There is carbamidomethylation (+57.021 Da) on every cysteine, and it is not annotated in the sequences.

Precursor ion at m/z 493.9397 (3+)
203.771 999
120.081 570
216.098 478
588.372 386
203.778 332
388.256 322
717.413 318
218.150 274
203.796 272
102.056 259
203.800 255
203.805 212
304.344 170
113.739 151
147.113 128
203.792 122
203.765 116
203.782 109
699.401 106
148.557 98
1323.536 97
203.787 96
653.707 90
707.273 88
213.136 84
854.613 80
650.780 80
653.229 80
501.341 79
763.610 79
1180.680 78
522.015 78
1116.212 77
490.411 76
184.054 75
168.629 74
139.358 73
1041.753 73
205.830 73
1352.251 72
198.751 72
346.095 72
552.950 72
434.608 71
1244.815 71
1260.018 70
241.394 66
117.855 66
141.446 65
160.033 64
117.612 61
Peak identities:
* 147.113 = y1+
* 218.150 = y2+
* 388.256 = y4+
* 501.341 = y5+
* 588.372 = y6+
* 717.413 = y7+
* 216.098 = b2+
* 699.401 = y7-H2O+
* 102.056 = immonium E
* 120.081 = immonium F
Putative peptide: TNISSFLESIGLAK (confident, 99%)
Mods: none; Monoisotopic mass: 1478.7981 Da; Precursor error: -0.5 ppm

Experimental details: Digested with trypsin. Instrument = Q Exactive.